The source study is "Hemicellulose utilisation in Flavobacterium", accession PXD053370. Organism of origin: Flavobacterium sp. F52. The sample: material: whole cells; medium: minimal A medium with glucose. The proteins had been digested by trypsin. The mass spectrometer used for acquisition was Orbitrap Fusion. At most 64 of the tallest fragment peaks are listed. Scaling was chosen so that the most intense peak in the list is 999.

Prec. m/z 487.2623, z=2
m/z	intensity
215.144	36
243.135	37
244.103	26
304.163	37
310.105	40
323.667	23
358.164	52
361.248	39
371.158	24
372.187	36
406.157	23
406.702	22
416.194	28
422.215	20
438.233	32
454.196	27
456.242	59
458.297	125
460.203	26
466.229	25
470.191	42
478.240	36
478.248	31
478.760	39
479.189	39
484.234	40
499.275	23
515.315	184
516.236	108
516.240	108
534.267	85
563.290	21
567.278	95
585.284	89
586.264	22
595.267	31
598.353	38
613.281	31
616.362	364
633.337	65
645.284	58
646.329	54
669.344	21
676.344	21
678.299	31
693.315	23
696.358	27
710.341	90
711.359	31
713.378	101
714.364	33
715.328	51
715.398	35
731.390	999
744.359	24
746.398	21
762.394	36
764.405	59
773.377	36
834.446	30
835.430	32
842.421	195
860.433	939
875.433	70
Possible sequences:
1. IEDTGPLTK (0.99)
Explained intensity: 66%
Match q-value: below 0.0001
Precursor neutral mass: 972.510 Da
Residues the ladder does not order: L7-K9
Peak assignments:
361.248	y3
458.297	y4
515.315	y5
616.362	y6
731.390	y7
860.433	y8
243.135	b2
358.164	b3
516.236	b5
613.281	b6
598.353	y6-H2O
713.378	y7-H2O
714.364	y7-NH3
842.421	y8-H2O
422.215	y8-NH3^2
595.267	b6-H2O
585.284	a6
478.760	parent-NH3^2
371.158	int DTGP